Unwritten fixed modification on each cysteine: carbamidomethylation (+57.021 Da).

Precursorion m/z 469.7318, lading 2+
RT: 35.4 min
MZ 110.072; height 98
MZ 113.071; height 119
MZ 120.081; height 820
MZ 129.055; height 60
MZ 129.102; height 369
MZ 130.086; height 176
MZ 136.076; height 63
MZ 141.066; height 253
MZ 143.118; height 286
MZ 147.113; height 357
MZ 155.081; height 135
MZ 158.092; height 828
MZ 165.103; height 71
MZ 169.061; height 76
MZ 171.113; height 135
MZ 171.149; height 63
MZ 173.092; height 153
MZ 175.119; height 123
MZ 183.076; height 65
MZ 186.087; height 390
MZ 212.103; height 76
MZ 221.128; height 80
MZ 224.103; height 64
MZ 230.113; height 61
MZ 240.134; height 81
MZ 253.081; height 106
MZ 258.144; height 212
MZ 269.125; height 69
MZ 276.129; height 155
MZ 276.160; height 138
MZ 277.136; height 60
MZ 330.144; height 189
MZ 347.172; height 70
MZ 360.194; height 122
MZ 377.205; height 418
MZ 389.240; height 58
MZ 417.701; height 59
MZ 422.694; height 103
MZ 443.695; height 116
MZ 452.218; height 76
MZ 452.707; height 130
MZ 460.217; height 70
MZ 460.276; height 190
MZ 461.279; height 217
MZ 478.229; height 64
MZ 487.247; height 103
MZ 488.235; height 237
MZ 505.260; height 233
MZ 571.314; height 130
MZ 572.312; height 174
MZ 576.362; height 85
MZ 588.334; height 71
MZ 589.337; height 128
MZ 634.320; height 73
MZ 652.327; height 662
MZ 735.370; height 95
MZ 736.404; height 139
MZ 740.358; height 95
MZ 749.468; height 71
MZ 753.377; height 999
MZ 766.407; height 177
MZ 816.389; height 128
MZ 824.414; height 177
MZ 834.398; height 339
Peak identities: y6+ at 753.377, a2+ at 158.092, Imm-F at 120.081, y5+ at 652.327, y3+ at 377.205, b2+ at 186.087, y1-H2O+ at 129.102, y1+ at 147.113, y4-NH3+ at 488.235, y4+ at 505.260, y2-H2O+ at 258.144, y7+ at 824.414, y1-NH3+ at 130.086, AT internal at 173.092, AT-H2O internal at 155.081, y4-H2O+ at 487.247, y6-H2O+ at 735.370, QT-H2O internal at 212.103, b2-NH3+ at 169.061, y5-H2O+ at 634.320, b3-H2O+ at 269.125, TFQT internal at 478.229, QT internal at 230.113
Candidate: NATFQTEK - 99%
Molecular formula: C40H63N11O15; Calculated monoisotopic mass: 937.4505 Da; Precursor mass error: -1.6 ppm; Backbone bonds with an ion: 6 of 7; Species: Homo sapiens; Precursor neutral mass: 937.449 Da; Order taken from the database: T6-E7

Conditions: The sample comes from Homo sapiens. Fragmentation = HCD.